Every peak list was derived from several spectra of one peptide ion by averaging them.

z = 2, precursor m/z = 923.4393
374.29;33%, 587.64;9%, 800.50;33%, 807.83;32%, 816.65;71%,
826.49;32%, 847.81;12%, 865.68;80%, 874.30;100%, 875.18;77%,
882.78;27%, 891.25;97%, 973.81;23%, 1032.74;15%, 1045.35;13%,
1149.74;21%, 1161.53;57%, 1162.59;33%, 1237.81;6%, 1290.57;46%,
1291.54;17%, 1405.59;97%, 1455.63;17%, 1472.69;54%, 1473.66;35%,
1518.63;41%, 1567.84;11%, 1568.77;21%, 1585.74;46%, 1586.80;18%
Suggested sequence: ITILDEDNDDDNVINK, 0.99
Modifications: none | Chemical formula: C76H124N20O33 | Calculated mass: 1844.8640 Da | Backbone bonds with an ion: 8 of 15 | Order not shown by the fragments: I1-T2, N8-V13, N15-K16
Assigned peaks:
374.29;33% (y3), 587.64;9% (?), 800.50;33% (b7), 807.83;32% (?), 816.65;71% (y14²⁺),
826.49;32% (?), 847.81;12% (?), 865.68;80% (?), 874.30;100% (?), 875.18;77% (?),
882.78;27% (?), 891.25;97% (?), 973.81;23% (?), 1032.74;15% (?), 1045.35;13% (?),
1149.74;21% (?), 1161.53;57% (y10), 1162.59;33% (y10 isotope), 1237.81;6% (?), 1290.57;46% (y11),
1291.54;17% (y11 isotope), 1405.59;97% (y12), 1455.63;17% (b13-NH3), 1472.69;54% (b13), 1473.66;35% (b13 isotope),
1518.63;41% (y13), 1567.84;11% (b14-H2O), 1568.77;21% (b14-NH3), 1585.74;46% (b14), 1586.80;18% (b14 isotope)

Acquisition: Organism: Plasmodium falciparum. Ions fragmented via CID. Low-resolution MS/MS; allow 0.5 m/z on fragment masses.